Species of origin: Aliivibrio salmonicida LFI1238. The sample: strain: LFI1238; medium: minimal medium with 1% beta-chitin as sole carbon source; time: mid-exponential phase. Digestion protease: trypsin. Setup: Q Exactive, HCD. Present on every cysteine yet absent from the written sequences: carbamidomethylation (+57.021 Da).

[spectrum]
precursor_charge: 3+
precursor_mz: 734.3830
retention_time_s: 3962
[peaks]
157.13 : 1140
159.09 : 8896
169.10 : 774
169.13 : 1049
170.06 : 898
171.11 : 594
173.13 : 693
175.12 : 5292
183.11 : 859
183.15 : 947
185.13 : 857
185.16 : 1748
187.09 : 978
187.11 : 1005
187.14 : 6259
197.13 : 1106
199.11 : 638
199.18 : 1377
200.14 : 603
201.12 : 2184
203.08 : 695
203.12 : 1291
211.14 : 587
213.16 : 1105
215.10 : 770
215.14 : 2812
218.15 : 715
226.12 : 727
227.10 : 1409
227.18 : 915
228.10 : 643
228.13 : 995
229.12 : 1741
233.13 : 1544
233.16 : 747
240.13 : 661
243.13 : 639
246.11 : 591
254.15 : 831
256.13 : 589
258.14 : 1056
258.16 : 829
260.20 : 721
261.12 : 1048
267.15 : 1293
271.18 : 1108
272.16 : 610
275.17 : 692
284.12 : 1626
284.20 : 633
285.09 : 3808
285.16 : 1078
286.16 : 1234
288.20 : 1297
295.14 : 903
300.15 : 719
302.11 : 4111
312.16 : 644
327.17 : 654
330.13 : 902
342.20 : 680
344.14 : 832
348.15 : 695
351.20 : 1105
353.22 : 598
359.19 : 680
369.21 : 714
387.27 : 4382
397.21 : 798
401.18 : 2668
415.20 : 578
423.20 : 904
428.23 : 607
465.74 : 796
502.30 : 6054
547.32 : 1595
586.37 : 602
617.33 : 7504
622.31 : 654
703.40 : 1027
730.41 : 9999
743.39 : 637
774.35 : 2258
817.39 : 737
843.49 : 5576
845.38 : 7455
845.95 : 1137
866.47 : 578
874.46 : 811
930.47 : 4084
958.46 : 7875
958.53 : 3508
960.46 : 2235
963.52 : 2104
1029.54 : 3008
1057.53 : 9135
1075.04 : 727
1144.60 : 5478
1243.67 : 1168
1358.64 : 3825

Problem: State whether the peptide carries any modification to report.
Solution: Negative.

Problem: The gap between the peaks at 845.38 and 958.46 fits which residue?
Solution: The gap amounts to 113.08; the matching residue is leucine or isoleucine (L/I) at residue mass 113.08.

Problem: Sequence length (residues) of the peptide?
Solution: Residue count: 18.

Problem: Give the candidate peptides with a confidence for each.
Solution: MVEREEAIVWDILDDVIR
Confidence in the match: confident

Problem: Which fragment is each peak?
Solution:
175.12	y1 +R
288.20	y2 +I
387.27	y3 +V
502.30	y4 +D
617.33	y5 +D
730.41	y6 +L
843.49	y7 +I
1144.60	y9 +WD
1243.67	y10 +V
774.35	b6
845.38	b7 +A
423.20	b7^2
958.46	b8 +I
1057.53	b9 +V
622.31	b10^2 +W
1358.64	b11 +D
271.18	y2-17
203.12	a2
817.39	a7
930.47	a8
1029.54	a9
157.13	int. AI-28
185.13	int. AI
185.16	int. IV-28
187.11	int. DV-28
199.18	int. IL-28
201.12	int. VE-28
213.16	int. IV
215.10	int. DV
227.18	int. IL
229.12	int. VE
258.16	int. VW-28
284.20	int. AIV
286.16	int. VW
302.11	int. WD
330.13	int. EEA
342.20	int. DIL
344.14	int. LDD
401.18	int. VWD
415.20	int. ERE
159.09	W immonium

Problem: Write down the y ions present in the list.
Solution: y1, y2, y3, y4, y5, y6, y7, y9 and y10.

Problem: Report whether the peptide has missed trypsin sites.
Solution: The sequence shows 1: after R4.

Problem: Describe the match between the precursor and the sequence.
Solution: The theoretical value, m/z 734.3805, yields a relative error of +3.3 ppm.